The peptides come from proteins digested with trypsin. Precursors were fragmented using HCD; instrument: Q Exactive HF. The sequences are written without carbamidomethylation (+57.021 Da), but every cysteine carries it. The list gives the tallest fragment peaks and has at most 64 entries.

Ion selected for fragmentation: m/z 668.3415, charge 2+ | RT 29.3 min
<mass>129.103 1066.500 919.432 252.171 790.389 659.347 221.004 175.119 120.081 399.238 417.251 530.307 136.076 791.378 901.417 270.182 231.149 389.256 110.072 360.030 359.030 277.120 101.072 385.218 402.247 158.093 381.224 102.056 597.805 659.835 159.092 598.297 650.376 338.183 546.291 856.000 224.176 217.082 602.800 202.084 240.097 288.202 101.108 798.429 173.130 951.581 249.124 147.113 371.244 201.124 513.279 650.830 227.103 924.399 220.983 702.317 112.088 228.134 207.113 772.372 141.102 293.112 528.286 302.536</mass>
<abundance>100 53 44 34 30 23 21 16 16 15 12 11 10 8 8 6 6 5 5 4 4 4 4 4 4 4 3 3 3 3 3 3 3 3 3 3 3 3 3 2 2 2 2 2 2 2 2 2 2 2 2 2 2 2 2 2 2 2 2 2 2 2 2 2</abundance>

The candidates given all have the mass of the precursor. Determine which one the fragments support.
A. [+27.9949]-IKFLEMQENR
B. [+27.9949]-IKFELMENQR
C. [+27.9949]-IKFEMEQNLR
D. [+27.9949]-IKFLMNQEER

The answer is C.

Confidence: fairly high
Assigned peaks: 175.119 [y1], 288.202 [y2], 402.247 [y3], 530.307 [y4], 659.347 [y5], 790.389 [y6], 919.432 [y7], 1066.500 [y8], 597.805 [y9(2+)], 270.182 [b2], 417.251 [b3], 546.291 [b4], 158.093 [y1-NH3], 385.218 [y3-NH3], 513.279 [y4-NH3], 772.372 [y6-H2O], 901.417 [y7-H2O], 252.171 [b2-H2O], 399.238 [b3-H2O], 528.286 [b4-H2O], 389.256 [a3], 228.134 [internal NL], 249.124 [internal FE-CO], 277.120 [internal FE], 101.072 [imm Q], 101.108 [imm K], 102.056 [imm E], 112.088 [imm R-NH3], 120.081 [imm F]